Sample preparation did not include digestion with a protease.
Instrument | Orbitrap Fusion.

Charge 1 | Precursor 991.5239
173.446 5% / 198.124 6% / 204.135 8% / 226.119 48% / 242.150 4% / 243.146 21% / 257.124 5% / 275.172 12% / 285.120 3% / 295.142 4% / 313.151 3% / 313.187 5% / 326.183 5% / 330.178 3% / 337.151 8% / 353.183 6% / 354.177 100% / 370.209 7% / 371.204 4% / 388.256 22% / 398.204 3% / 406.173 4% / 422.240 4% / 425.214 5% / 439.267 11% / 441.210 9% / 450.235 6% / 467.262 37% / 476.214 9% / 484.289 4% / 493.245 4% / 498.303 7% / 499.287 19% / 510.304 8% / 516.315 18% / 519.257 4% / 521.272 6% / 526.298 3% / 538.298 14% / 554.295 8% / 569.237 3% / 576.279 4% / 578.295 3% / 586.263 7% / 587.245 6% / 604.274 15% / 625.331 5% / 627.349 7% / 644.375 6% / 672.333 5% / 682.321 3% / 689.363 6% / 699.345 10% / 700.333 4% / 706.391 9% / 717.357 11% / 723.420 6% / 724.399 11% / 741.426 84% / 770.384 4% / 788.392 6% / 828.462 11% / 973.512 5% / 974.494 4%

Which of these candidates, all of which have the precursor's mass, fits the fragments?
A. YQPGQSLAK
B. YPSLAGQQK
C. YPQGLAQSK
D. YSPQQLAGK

The answer is D. Matched b and y ions stand at 1 for A, 4 for B, 1 for C and 11 for D.

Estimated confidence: 99%
Fragment assignments: y2+ at 204.135, internal LAG at 242.150, y3+ at 275.172, internal SPQ-H2O at 295.142, internal SPQ at 313.151, internal QLA at 313.187, internal PQQ at 354.177, internal QQL at 370.209, y4+ at 388.256, internal SPQQ at 441.210, internal PQQL at 467.262, b4+ at 476.214, y5-NH3+ at 499.287, y5+ at 516.315, internal PQQLA at 538.298, a5+ at 576.279, b5-H2O+ at 586.263, b5-NH3+ at 587.245, b5+ at 604.274, y6-NH3+ at 627.349, y6+ at 644.375, a6+ at 689.363, b6-H2O+ at 699.345, b6-NH3+ at 700.333, b6+ at 717.357, y7-NH3+ at 724.399, y7+ at 741.426, b7-H2O+ at 770.384, b7+ at 788.392, y8+ at 828.462, parent-H2O+ at 973.512, parent-NH3+ at 974.494